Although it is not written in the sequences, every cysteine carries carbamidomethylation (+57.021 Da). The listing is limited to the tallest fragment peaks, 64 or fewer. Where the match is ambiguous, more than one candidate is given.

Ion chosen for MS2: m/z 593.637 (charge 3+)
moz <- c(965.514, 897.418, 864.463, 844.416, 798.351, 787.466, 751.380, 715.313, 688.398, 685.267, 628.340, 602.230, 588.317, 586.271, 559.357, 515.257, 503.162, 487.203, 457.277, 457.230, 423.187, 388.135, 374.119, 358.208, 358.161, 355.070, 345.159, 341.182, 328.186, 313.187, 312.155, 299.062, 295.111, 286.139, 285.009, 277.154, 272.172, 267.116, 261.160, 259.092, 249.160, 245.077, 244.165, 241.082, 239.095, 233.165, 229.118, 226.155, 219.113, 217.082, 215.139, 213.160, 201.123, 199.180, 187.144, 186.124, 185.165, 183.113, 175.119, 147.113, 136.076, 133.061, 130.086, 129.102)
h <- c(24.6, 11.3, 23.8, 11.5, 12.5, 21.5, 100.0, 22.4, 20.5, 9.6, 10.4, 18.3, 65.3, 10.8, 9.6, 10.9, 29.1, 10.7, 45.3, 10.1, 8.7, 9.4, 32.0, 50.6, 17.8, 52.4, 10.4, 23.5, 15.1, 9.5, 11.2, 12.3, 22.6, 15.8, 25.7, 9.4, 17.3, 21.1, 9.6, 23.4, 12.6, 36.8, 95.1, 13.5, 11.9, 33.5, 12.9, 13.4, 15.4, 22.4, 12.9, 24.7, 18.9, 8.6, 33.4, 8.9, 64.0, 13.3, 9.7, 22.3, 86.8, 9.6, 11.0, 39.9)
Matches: {"VIDEEEVTLYMVNPK": "almost certain, 99%"}
Modifications: none | Molecular formula: C79H127N17O27S | Bonds covered: 13 of 14 | Species: Roseburia intestinalis | Measured neutral mass: 1777.889 Da | Stretches of unproven order: V1-I2
Assigned peaks: y1-H2O (129.102); y1-NH3 (130.086); imm(Y) (136.076); y1 (147.113); int VT-H2O (183.113); a2 (185.165); int TL-CO (187.144); int VT (201.123); b2 (213.160); int TL (215.139); int DE-CO (217.082); y2-H2O (226.155); int ID (229.118); int EE-H2O (241.082); y2 (244.165); int DE (245.077); int LY-CO (249.160); int EE (259.092); int YM-CO (267.116); int LY (277.154); int YM (295.111); b3 (328.186); y3-NH3 (341.182); int MVN (345.159); int IDE (358.161); y3 (358.208); int DEE (374.119); int EEE (388.135); b4 (457.230); y4 (457.277); int IDEE (487.203); int DEEE (503.162); b5 (586.271); y5 (588.317); b6 (715.313); y6 (751.380); y7 (864.463); b8-H2O (897.418); y8 (965.514)

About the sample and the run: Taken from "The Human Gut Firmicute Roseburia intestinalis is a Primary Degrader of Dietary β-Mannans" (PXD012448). Species sampled: Roseburia intestinalis L1-82. Conditions of this sample: strain: L1-82; genome: PRJNA30005; medium: YCFA with 0.5% glucose; time: mid-exponential phase. Cleaved with trypsin. Data were collected with HCD fragmentation on Q Exactive.